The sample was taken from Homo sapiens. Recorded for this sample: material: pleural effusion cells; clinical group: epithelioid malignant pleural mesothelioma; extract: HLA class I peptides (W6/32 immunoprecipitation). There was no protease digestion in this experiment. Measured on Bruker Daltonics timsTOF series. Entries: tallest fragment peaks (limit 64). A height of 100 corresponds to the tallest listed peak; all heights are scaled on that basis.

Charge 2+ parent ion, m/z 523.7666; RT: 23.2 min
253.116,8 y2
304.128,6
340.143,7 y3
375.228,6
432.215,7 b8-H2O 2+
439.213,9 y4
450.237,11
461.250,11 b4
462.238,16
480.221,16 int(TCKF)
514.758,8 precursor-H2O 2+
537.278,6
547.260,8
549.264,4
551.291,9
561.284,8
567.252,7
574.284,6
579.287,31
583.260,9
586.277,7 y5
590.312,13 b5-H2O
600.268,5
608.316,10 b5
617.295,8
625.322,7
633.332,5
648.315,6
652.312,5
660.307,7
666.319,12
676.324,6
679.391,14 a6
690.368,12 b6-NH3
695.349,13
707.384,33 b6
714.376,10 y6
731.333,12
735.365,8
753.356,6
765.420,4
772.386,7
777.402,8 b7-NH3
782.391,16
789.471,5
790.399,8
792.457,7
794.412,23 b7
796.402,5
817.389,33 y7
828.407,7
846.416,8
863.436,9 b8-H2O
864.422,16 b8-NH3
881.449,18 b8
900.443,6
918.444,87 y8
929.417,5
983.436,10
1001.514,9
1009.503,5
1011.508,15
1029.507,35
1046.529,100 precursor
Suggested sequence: KTCKFVSSF
Certainty: confident, 99%
Molecular formula: C48H75N11O13S
Monoisotopic mass: 1045.5267 Da
Matched intensity: 55%
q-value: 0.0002
Protein: Mini-chromosome maintenance complex-binding protein (MCMBP, Q9BTE3)
Protein positions: 332-340
Protein's organism: Homo sapiens